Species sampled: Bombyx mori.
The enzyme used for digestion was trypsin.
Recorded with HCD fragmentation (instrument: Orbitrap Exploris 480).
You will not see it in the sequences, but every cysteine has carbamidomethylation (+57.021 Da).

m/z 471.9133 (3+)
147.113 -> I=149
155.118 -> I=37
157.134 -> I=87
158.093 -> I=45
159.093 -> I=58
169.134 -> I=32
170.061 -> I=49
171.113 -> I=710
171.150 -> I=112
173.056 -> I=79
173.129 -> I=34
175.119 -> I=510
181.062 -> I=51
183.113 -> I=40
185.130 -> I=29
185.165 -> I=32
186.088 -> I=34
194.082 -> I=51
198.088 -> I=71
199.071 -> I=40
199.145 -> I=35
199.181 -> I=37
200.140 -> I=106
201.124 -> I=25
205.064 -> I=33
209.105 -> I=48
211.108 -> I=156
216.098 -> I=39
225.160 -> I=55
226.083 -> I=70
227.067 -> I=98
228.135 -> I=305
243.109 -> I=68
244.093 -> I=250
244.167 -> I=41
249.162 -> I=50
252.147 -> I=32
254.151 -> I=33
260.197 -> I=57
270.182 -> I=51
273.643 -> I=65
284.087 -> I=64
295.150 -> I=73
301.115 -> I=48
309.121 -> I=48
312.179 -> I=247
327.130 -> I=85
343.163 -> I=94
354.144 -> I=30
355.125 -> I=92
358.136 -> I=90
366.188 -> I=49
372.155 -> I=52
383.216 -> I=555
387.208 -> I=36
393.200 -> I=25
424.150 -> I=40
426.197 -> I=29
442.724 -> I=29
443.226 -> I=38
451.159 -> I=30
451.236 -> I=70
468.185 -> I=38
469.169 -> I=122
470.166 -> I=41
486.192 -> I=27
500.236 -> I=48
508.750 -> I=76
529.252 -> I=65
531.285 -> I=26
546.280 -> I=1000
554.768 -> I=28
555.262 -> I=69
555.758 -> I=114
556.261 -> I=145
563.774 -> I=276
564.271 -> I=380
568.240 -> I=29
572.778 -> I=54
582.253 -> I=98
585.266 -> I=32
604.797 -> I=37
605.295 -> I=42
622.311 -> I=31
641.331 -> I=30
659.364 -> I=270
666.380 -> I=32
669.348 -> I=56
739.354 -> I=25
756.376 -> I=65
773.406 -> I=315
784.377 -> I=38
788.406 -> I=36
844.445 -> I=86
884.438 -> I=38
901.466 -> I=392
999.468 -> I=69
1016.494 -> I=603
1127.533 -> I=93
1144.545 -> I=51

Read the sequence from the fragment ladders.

Precursor m/z = 471.9133, charge = 3+, neutral mass = 1412.718 Da.

y series | from C-terminus | start H2O + H+ (19.018):
y1 175.119: +156.101 = R
y2 312.179: +137.060 = H
y3 383.216: +71.037 = A
y4 546.280: +163.064 = Y
y5 659.364: +113.084 = L/I
y6 773.406: +114.042 = N
y7 844.445: +71.039 = A
y8 901.466: +57.021 = G
y9 1016.494: +115.028 = D
y10 1144.545: +128.051 = Q
Between the last y ion and the whole peptide (MH+): 269.18 = perhaps L/I + R (order unknown)

The b ladder begins at 1.007 (a proton) and is read from the N-terminus:
b2 171.113: +170.106 = perhaps A + V, or G + L/I (order unknown)
b3 270.182: +99.069 = V
b ion 641.331: +371.149 = a stretch that the mass alone does not identify

Sequence with mass gaps: {170.106}VQDGANLYAHR. L = Leu or Ile.

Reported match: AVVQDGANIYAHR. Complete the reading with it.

Gap 170.106 -> AV (170.106)
The peptide's calculated mass is 1412.716 Da.

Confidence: 99%
Ion assignments: [(175.119, "y(1)"), (312.179, "y(2)"), (383.216, "y(3)"), (546.280, "y(4)"), (273.643, "y(4)^2"), (659.364, "y(5)"), (773.406, "y(6)"), (387.208, "y(6)^2"), (844.445, "y(7)"), (901.466, "y(8)"), (451.236, "y(8)^2"), (1016.494, "y(9)"), (508.750, "y(9)^2"), (1144.545, "y(10)"), (572.778, "y(10)^2"), (622.311, "y(11)^2"), (171.113, "b(2)"), (270.182, "b(3)"), (641.331, "b(7)"), (158.093, "y(1)-NH3"), (295.150, "y(2)-NH3"), (366.188, "y(3)-NH3"), (529.252, "y(4)-NH3"), (756.376, "y(6)-NH3"), (884.438, "y(8)-NH3"), (442.724, "y(8)-NH3^2"), (999.468, "y(9)-NH3"), (500.236, "y(9)-NH3^2"), (1127.533, "y(10)-NH3"), (563.774, "y(10)-H2O^2"), (564.271, "y(10)-NH3^2"), (171.150, "int(VV-CO)"), (173.056, "int(DG)"), (186.088, "int(AN)"), (199.145, "int(VV)"), (200.140, "int(VQ-CO)"), (209.105, "int(AH)"), (216.098, "int(QD-CO)"), (228.135, "int(VQ)"), (243.109, "int(GAN)"), (244.093, "int(QD)"), (301.115, "int(QDG)"), (343.163, "int(VQD)"), (358.136, "int(DGAN)"), (372.155, "int(QDGA)")]